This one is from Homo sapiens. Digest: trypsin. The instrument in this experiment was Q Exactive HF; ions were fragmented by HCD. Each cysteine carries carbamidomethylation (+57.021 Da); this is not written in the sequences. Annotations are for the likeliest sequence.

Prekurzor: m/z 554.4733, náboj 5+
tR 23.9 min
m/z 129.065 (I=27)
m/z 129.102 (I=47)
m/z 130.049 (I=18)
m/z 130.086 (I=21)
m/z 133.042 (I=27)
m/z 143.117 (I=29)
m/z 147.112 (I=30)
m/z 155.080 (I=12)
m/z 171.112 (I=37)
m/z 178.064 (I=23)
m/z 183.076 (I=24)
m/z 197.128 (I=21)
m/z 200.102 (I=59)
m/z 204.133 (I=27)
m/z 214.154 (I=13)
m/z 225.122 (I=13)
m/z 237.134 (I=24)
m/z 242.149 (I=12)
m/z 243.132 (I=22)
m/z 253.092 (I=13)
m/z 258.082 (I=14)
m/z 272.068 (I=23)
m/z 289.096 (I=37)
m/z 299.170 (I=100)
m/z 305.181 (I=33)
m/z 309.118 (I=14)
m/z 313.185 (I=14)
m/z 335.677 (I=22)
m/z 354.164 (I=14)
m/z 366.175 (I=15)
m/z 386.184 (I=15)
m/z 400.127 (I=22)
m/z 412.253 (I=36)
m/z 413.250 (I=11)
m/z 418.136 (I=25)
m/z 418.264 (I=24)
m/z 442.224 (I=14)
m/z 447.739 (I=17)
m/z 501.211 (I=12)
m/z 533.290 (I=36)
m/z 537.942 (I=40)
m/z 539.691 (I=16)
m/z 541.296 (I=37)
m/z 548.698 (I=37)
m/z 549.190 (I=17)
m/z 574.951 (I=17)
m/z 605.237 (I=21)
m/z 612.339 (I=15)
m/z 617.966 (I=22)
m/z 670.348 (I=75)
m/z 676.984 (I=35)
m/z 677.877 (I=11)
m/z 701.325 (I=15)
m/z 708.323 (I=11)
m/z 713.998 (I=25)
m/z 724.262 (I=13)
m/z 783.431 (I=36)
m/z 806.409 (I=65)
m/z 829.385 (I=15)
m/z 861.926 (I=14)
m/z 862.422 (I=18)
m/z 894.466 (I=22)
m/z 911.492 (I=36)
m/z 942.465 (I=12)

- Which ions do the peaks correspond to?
  147.11 is y1, 204.13 is y2, 305.18 is y3, 418.26 is y4, 533.29 is y5, 670.35 is y6, 335.68 is y6^2, 783.43 is y7, 911.49 is y8, 806.41 is y14^2, 537.94 is y14^3, 676.98 is y17^3, 171.11 is b2, 299.17 is b3, 412.25 is b4, 541.30 is b5, 129.10 is y1-H2O, 130.09 is y1-NH3, 894.47 is y8-NH3, 447.74 is y8-NH3^2, 861.93 is y15-H2O^2, 862.42 is y15-NH3^2, 143.12 is a2, 200.10 is AQ internal, 214.15 is QL-CO internal, 225.12 is LE-H2O internal, 242.15 is QL internal, 243.13 is LE internal, 253.09 is HD internal, 289.10 is QC internal, 313.19 is AQL internal, 366.18 is IHD internal, 386.18 is PCK internal, 400.13 is CQE-H2O internal, 418.14 is CQE internal, 501.21 is PCKD internal, 701.33 is PCKDTV internal, 133.04 is immonium C(cam)

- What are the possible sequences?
  VAQLEAQCQEPCKDTVQIHDITGK
Estimated confidence: 99%
Other possibilities: none close